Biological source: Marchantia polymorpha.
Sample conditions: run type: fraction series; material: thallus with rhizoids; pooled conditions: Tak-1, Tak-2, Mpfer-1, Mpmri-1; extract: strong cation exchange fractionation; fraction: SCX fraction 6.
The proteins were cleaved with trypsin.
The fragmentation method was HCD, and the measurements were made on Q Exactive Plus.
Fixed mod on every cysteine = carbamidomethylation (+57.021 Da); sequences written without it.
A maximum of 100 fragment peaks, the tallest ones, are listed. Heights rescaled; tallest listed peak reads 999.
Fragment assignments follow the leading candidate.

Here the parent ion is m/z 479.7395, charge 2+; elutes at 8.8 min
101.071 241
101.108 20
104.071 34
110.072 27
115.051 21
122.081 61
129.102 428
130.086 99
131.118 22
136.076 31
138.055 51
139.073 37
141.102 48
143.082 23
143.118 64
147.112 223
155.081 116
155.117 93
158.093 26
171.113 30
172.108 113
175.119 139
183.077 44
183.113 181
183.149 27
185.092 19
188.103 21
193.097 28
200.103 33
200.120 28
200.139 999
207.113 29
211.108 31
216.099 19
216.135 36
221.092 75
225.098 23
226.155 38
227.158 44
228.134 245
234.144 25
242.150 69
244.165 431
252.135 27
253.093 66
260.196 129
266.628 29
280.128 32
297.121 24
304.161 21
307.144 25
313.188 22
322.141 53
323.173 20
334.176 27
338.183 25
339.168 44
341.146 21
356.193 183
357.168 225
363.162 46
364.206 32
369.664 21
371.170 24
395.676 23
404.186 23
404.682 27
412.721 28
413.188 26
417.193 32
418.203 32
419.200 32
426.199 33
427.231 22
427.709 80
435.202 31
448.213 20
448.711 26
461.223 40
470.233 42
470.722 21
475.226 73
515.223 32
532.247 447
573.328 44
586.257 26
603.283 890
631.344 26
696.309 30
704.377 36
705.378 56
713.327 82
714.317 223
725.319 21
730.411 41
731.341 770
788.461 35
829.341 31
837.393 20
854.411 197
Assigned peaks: 175.119 y(1) +R, 304.161 y(2) +E, 418.203 y(3) +N, 475.226 y(4) +G, 532.247 y(5) +G, 266.628 y(5) 2+, 603.283 y(6) +A, 731.341 y(7) +Q, 228.134 b(2) +NL, 356.193 b(3) +Q, 427.231 b(4) +A, 158.093 y(1)-NH3, 515.223 y(5)-NH3, 586.257 y(6)-NH3, 713.327 y(7)-H2O, 714.317 y(7)-NH3, 357.168 y(7)-H2O 2+, 211.108 b(2)-NH3, 338.183 b(3)-H2O, 339.168 b(3)-NH3, 200.139 a(2), 115.051 int(GG), 172.108 int(QA-CO), 200.103 int(QA), 242.150 int(LQ), 313.188 int(LQA), 101.071 immonium Q
First choice: NLQAGGNER, probability 0.99
Mods: none
Elemental formula: C37H63N15O15
Calculated monoisotopic mass: 957.4628 Da
Precursor mass error: +1.7 ppm
Intensity explained: 56%
Bonds covered: 7 of 8
Measured neutral mass: 957.464 Da
Residues whose order the peaks leave open: N1-L2